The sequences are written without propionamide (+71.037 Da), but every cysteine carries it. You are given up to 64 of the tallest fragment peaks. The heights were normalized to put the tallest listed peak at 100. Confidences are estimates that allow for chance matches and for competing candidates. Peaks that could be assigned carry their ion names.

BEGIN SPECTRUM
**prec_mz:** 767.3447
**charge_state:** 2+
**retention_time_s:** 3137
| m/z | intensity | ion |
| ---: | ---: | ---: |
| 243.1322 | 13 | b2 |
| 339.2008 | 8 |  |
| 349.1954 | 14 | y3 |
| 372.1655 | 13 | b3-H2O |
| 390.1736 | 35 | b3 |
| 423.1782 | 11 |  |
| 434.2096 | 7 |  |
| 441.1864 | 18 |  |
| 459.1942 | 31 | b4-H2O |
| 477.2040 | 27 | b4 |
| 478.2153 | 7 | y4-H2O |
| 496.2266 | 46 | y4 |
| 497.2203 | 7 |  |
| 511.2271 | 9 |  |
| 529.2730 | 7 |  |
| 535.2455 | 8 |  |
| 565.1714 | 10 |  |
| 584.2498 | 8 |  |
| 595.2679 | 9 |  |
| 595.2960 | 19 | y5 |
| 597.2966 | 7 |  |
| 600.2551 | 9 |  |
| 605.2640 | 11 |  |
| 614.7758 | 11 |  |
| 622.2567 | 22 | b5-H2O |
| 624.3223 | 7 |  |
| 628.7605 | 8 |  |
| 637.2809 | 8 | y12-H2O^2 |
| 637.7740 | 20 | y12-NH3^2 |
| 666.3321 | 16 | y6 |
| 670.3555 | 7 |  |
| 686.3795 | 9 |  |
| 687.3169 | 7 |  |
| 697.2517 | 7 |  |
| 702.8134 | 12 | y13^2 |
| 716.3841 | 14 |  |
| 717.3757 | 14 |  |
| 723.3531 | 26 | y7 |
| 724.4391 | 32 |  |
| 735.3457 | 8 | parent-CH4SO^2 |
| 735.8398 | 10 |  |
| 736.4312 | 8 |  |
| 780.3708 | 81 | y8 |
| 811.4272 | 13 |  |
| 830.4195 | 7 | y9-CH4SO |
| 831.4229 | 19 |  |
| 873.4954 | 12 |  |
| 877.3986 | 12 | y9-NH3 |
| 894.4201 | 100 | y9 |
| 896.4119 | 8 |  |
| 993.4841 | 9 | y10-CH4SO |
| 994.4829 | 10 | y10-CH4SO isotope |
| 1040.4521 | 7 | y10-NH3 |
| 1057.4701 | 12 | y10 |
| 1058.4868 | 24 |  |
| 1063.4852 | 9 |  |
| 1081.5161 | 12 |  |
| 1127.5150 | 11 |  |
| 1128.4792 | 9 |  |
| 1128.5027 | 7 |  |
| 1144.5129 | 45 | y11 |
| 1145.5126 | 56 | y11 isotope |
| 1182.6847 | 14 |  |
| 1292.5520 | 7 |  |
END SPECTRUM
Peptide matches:
1) (ac)-SIM(ox)SYNGGAVM(ox)AMK (0.60)
2) (ac)-SIM(ox)SYNGGAVMAM(ox)K (0.35)
Positional isomers that this scan does not fully resolve.
Species: Homo sapiens
Observed mass: 1532.675 Da

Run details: The sample derives from Homo sapiens. Sample details: material: cerebral cortex; clinical group: Alzheimer disease; extract: sarkosyl-insoluble fraction. The peptides result from digestion with trypsin. Recorded on timsTOF Pro.